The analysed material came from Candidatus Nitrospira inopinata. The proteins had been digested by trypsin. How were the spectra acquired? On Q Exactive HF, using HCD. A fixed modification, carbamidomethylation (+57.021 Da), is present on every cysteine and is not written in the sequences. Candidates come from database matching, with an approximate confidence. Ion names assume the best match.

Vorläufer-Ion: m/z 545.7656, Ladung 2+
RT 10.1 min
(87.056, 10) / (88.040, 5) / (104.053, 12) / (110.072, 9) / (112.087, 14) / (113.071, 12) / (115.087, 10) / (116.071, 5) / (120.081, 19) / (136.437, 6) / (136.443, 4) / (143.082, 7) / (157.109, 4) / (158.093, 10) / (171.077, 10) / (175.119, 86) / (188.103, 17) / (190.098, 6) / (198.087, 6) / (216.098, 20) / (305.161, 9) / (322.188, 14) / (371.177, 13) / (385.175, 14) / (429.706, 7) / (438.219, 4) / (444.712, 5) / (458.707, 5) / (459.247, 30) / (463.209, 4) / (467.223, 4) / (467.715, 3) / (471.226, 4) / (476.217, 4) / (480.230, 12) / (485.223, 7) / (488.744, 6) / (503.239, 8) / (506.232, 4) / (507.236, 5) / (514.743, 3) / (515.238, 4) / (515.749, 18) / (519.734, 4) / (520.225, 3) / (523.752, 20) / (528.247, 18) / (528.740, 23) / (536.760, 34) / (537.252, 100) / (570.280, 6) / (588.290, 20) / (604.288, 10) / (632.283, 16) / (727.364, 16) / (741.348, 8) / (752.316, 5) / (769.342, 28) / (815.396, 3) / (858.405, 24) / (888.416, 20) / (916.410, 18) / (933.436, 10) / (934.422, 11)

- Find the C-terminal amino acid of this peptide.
  Arginine (R)

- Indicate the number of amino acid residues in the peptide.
  8 amino acid residues.

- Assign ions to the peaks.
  [(175.119, "y1"), (322.188, "y2"), (459.247, "y3"), (588.290, "y4"), (438.219, "y6²⁺"), (488.744, "y7²⁺"), (216.098, "b2"), (503.239, "b4"), (632.283, "b5"), (769.342, "b6"), (385.175, "b6²⁺"), (916.410, "b7"), (458.707, "b7²⁺"), (157.109, "y1-H2O"), (158.093, "y1-NH3"), (305.161, "y2-NH3"), (570.280, "y4-H2O"), (727.364, "y5-NH3"), (858.405, "y6-NH3"), (429.706, "y6-NH3²⁺"), (480.230, "y7-NH3²⁺"), (198.087, "b2-H2O"), (752.316, "b6-NH3"), (87.056, "a1"), (188.103, "a2"), (604.288, "a5"), (741.348, "a6"), (888.416, "a7"), (536.760, "parent-H2O²⁺"), (537.252, "parent-NH3²⁺"), (104.053, "imm M"), (110.072, "imm H"), (112.087, "imm R-NH3"), (120.081, "imm F")]

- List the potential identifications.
  NTMREHFR (99%)

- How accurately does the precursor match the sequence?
  The theoretical m/z is 545.7642, which gives an error of +2.6 ppm.